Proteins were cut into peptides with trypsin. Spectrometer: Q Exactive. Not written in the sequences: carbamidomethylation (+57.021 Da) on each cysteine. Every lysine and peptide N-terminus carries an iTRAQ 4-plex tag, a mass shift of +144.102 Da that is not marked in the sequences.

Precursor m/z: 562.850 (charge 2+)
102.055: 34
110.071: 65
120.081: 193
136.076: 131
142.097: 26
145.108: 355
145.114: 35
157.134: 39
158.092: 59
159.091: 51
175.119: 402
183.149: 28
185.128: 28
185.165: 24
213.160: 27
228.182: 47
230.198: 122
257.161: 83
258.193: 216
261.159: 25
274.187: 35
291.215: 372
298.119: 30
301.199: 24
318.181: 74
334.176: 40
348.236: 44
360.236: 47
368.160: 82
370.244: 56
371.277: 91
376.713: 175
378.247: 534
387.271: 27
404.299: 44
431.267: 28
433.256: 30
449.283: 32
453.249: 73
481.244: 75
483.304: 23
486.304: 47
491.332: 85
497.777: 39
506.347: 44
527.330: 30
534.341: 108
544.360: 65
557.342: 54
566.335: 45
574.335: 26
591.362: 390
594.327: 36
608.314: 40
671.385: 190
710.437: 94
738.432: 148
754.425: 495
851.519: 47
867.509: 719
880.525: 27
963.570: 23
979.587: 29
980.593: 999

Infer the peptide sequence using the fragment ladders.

Neutral mass 1123.685 Da (precursor m/z 562.850, 2+).

From a start of water plus a proton (19.018), the y ions read from the C-terminal end:
y1 175.119: +156.101 = R
y2 274.187: +99.068 = V
y3 387.271: +113.084 = L/I
y ion 754.425: +367.154 = an unassigned stretch
y ion 867.509: +113.084 = L/I
From the final y ion to the whole peptide (MH+): 257.18 = L/I with the terminal +144.10

Here is the b series, read from the N-terminus and starting from a proton (1.007):
b1 258.193: +257.186 = L/I with the terminal +144.10
b2 371.277: +113.084 = L/I
b3 534.341: +163.064 = Y
b4 591.362: +57.021 = G
b5 738.432: +147.070 = F
b6 851.519: +113.087 = L/I
Step from the last b ion to MH+ less water: 255.16 = perhaps R + V (order unknown)

Matched peptide: LLYGFLVR. Calculated mass: 1123.688 Da. Caveat: nothing in these steps tells L from I.

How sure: 0.99
Fragment assignments: 120.081: imm F, 136.076: imm Y, 145.108: cleaved tag, 158.092: y1-17, 175.119: y1, 185.165: internal LV-28, 213.160: internal LV, 230.198: a1, 257.161: y2-17, 258.193: b1, 261.159: internal FL, 274.187: y2, 318.181: internal GFL, 334.176: internal LYG, 368.160: internal YGF, 370.244: y3-17, 371.277: b2, 387.271: y3, 481.244: internal LYGF, 506.347: a3, 534.341: b3, 574.335: y5-17, 591.362: b4, 710.437: a5, 738.432: b5, 754.425: y6, 851.519: b6, 867.509: y7